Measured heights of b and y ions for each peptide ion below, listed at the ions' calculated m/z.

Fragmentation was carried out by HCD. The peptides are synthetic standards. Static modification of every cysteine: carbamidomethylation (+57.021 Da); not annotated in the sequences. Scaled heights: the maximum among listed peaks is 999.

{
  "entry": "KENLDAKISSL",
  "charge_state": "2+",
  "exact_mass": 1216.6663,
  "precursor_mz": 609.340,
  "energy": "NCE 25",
  "ms2": [[132.1019, 333, "y1+"], [219.1339, 659, "y2+"], [258.1448, 213, "b2+"], [306.1660, 687, "y3+"], [372.1878, 432, "b3+"], [400.2191, 70, "b7++"], [419.2500, 178, "y4+"], [423.7502, 16, "y8++"], [456.7611, 486, "b8++"], [485.2718, 322, "b4+"], [500.2771, 834, "b9++"], [543.7931, 999, "b10++"], [545.2930, 28, "y10++"], [547.3450, 224, "y5+"], [618.3821, 543, "y6+"], [671.3359, 330, "b6+"], [733.4091, 348, "y7+"], [799.4308, 363, "b7+"], [846.4931, 197, "y8+"], [912.5149, 459, "b8+"], [960.5360, 395, "y9+"], [999.5469, 159, "b9+"], [1086.5790, 78, "b10+"], [1089.5786, 470, "y10+"]]
}

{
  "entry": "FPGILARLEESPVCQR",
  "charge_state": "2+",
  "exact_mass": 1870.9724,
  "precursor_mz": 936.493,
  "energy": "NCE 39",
  "ms2": [[175.1190, 999, "y1+"], [245.1284, 244, "b2+"], [302.1499, 770, "b3+"], [303.1775, 190, "y2+"], [415.2340, 206, "b4+"], [463.2082, 186, "y3+"], [659.3293, 281, "y5+"], [746.3614, 598, "y6+"], [755.4563, 206, "b7+"], [875.4040, 272, "y7+"], [1004.4466, 217, "y8+"], [1117.5306, 496, "y9+"], [1126.6255, 389, "b10+"], [1213.6576, 295, "b11+"], [1409.7787, 244, "b13+"]]
}

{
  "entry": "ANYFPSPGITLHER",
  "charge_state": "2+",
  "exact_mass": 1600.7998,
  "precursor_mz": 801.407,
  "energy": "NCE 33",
  "ms2": [[175.1190, 38, "y1+"], [186.0873, 534, "b2+"], [304.1616, 16, "y2+"], [349.1506, 458, "b3+"], [413.2325, 10, "y7++"], [441.2205, 41, "y3+"], [461.7589, 252, "y8++"], [505.2749, 49, "y9++"], [553.8013, 75, "y10++"], [554.3045, 57, "y4+"], [627.3355, 54, "y11++"], [655.3522, 76, "y5+"], [768.4363, 18, "y6+"], [825.4577, 45, "y7+"], [922.5105, 257, "y8+"], [1009.5425, 108, "y9+"], [1106.5953, 999, "y10+"], [1253.6637, 77, "y11+"], [1416.7271, 15, "y12+"]]
}

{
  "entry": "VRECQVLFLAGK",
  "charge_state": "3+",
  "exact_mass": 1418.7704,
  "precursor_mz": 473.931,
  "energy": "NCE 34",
  "ms2": [[147.1128, 187, "y1+"], [204.1343, 494, "y2+"], [256.1768, 106, "b2+"], [268.1656, 26, "y5++"], [273.1287, 79, "b4++"], [275.1714, 773, "y3+"], [337.1580, 193, "b5++"], [374.2418, 121, "y7++"], [385.2194, 143, "b3+"], [386.6922, 41, "b6++"], [388.2554, 497, "y4+"], [535.3239, 704, "y5+"], [545.2501, 336, "b4+"], [648.4079, 594, "y6+"], [673.3086, 999, "b5+"], [747.4763, 116, "y7+"], [772.3770, 424, "b6+"], [885.4611, 108, "b7+"], [1032.5295, 16, "b8+"]]
}

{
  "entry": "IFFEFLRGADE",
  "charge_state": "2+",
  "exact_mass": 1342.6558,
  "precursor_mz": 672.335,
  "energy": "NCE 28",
  "ms2": [[148.0604, 86, "y1+"], [261.1598, 989, "b2+"], [263.0874, 257, "y2+"], [334.1245, 7, "y3+"], [391.1460, 41, "y4+"], [404.2034, 13, "y7++"], [408.2282, 133, "b3+"], [468.7247, 24, "y8++"], [477.2658, 6, "b7++"], [505.7766, 9, "b8++"], [537.2708, 82, "b4+"], [541.2951, 7, "b9++"], [542.2589, 159, "y9++"], [547.2471, 178, "y5+"], [598.8086, 19, "b10++"], [615.7931, 51, "y10++"], [660.3311, 212, "y6+"], [684.3392, 27, "b5+"], [797.4232, 8, "b6+"], [807.3995, 375, "y7+"], [936.4421, 440, "y8+"], [953.5244, 77, "b7+"], [1010.5458, 10, "b8+"], [1081.5829, 87, "b9+"], [1083.5105, 999, "y9+"], [1196.6099, 32, "b10+"], [1230.5790, 176, "y10+"]]
}

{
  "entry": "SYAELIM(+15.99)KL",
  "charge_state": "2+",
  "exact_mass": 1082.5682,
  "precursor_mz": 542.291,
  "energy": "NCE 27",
  "ms2": [[132.1019, 20, "y1+"], [251.1026, 608, "b2+"], [260.1969, 166, "y2+"], [317.2038, 11, "y5++"], [322.1397, 203, "b3+"], [407.2323, 219, "y3+"], [417.2437, 40, "y7++"], [451.1823, 112, "b4+"], [476.7440, 26, "b8++"], [498.7754, 53, "y8++"], [520.3163, 225, "y4+"], [564.2664, 69, "b5+"], [633.4004, 267, "y5+"], [677.3505, 39, "b6+"], [762.4430, 314, "y6+"], [824.3859, 43, "b7+"], [833.4801, 999, "y7+"], [952.4808, 28, "b8+"], [996.5435, 13, "y8+"]]
}

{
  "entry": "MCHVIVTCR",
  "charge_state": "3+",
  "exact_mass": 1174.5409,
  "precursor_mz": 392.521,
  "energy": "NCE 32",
  "ms2": [[168.0784, 2, "y2++"], [175.1190, 244, "y1+"], [215.0723, 20, "b3++"], [218.6023, 18, "y3++"], [264.6065, 17, "b4++"], [268.1365, 9, "y4++"], [292.0784, 20, "b2+"], [335.1496, 206, "y2+"], [429.1373, 866, "b3+"], [436.1973, 959, "y3+"], [442.7422, 75, "y7++"], [501.2219, 35, "b8++"], [522.7575, 61, "y8++"], [528.2057, 401, "b4+"], [535.2657, 999, "y4+"], [641.2898, 89, "b5+"], [648.3497, 471, "y5+"], [740.3582, 4, "b6+"], [747.4182, 319, "y6+"], [884.4771, 11, "y7+"]]
}

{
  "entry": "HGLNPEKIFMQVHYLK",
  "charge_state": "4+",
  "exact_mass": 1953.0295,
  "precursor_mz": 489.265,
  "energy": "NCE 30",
  "ms2": [[147.1128, 255, "y1+"], [195.0876, 140, "b2+"], [260.1969, 82, "y2+"], [280.6632, 97, "y4++"], [308.1717, 135, "b3+"], [330.1974, 27, "y5++"], [394.2267, 22, "y6++"], [422.2146, 999, "b4+"], [423.2602, 185, "y3+"], [436.2495, 125, "y10+++"], [445.2481, 180, "b8++"], [459.7469, 116, "y7++"], [511.2661, 216, "b13+++"], [511.6147, 297, "y12+++"], [518.7823, 153, "b9++"], [533.2811, 249, "y8++"], [560.3191, 345, "y4+"], [565.6205, 74, "b14+++"], [584.3026, 74, "b10++"], [589.8232, 205, "y9++"], [603.3152, 37, "b15+++"], [606.3308, 23, "y15+++"], [648.3100, 392, "b6+"], [653.8707, 192, "y10++"], [659.3875, 181, "y5+"], [697.8661, 67, "b12++"], [718.3920, 35, "y11++"], [766.3956, 34, "b13++"], [766.9183, 119, "y12++"], [776.4050, 125, "b7+"], [787.4461, 155, "y6+"], [918.4866, 177, "y7+"], [1065.5551, 144, "y8+"]]
}

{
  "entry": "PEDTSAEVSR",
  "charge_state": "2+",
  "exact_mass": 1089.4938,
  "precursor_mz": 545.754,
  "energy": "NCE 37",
  "ms2": [[175.1190, 336, "y1+"], [227.1026, 424, "b2+"], [262.1510, 304, "y2+"], [342.1296, 294, "b3+"], [361.2194, 127, "y3+"], [561.2991, 272, "y5+"], [648.3311, 418, "y6+"], [749.3788, 589, "y7+"], [864.4058, 999, "y8+"], [993.4484, 985, "y9+"]]
}

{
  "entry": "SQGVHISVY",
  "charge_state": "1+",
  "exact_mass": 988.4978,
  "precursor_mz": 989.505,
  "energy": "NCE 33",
  "ms2": [[182.0812, 257, "y1+"], [216.0979, 56, "b2+"], [273.1194, 160, "b3+"], [372.1878, 97, "b4+"], [509.2467, 999, "b5+"], [618.3246, 180, "y5+"], [622.3307, 481, "b6+"], [709.3628, 245, "b7+"], [774.4145, 31, "y7+"], [808.4312, 97, "b8+"]]
}

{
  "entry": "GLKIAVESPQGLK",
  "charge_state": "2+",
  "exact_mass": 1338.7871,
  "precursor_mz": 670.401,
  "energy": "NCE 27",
  "ms2": [[147.1128, 150, "y1+"], [171.1128, 36, "b2+"], [299.2078, 190, "b3+"], [317.2183, 100, "y3+"], [412.2918, 561, "b4+"], [483.3289, 239, "b5+"], [542.3297, 164, "y5+"], [582.3973, 177, "b6+"], [585.3481, 390, "y11++"], [629.3617, 231, "y6+"], [711.4399, 89, "b7+"], [758.4043, 298, "y7+"], [798.4720, 47, "b8+"], [857.4727, 410, "y8+"], [928.5098, 999, "y9+"], [1023.5833, 59, "b10+"], [1041.5939, 522, "y10+"], [1080.6047, 40, "b11+"]]
}

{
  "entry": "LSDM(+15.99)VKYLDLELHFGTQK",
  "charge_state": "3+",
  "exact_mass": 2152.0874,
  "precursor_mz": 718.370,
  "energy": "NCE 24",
  "ms2": [[147.1128, 12, "y1+"], [201.1234, 7, "b2+"], [359.1876, 9, "y6++"], [415.7296, 5, "y7++"], [433.2405, 4, "y4+"], [536.7929, 19, "y9++"], [541.2654, 5, "b9++"], [580.3090, 15, "y5+"], [662.3287, 7, "b11++"], [690.3491, 18, "b6+"], [717.3679, 14, "y6+"], [718.8707, 999, "b12++"], [732.3801, 8, "y12++"], [787.4001, 15, "b13++"], [796.4276, 10, "y13++"], [830.4519, 10, "y7+"], [845.9618, 7, "y14++"], [889.4451, 6, "b15++"], [919.4795, 9, "y15++"], [939.9689, 7, "b16++"], [959.4945, 10, "y8+"], [966.4965, 7, "b8+"], [976.9930, 8, "y16++"], [1003.9982, 7, "b17++"], [1020.5090, 9, "y17++"], [1081.5234, 12, "b9+"], [1323.6500, 6, "b11+"]]
}

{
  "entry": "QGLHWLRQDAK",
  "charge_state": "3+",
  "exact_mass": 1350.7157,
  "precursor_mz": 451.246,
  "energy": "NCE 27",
  "ms2": [[147.1128, 236, "y1+"], [186.0873, 29, "b2+"], [218.1499, 999, "y2+"], [299.1714, 29, "b3+"], [309.1719, 13, "y5++"], [333.1768, 5, "y3+"], [365.7140, 52, "y6++"], [436.2303, 20, "b4+"], [458.7536, 280, "y7++"], [461.2354, 13, "y4+"], [510.2803, 21, "b8++"], [527.2831, 220, "y8++"], [567.7938, 126, "b9++"], [583.8251, 63, "y9++"], [603.3123, 130, "b10++"], [612.3358, 171, "y10++"], [617.3365, 25, "y5+"], [622.3096, 3, "b5+"], [730.4206, 27, "y6+"], [916.4999, 32, "y7+"]]
}

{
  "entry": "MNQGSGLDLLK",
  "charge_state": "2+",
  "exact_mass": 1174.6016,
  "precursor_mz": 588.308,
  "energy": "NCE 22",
  "ms2": [[246.0907, 592, "b2+"], [260.1969, 138, "y2+"], [373.2809, 105, "y3+"], [374.1493, 340, "b3+"], [431.1707, 72, "b4+"], [465.7664, 405, "y9++"], [488.3079, 82, "y4+"], [518.2028, 36, "b5+"], [522.7878, 457, "y10++"], [601.3920, 43, "y5+"], [658.4134, 326, "y6+"], [745.4454, 251, "y7+"], [802.4669, 999, "y8+"], [930.5255, 668, "y9+"], [1029.5034, 47, "b10+"], [1044.5684, 189, "y10+"]]
}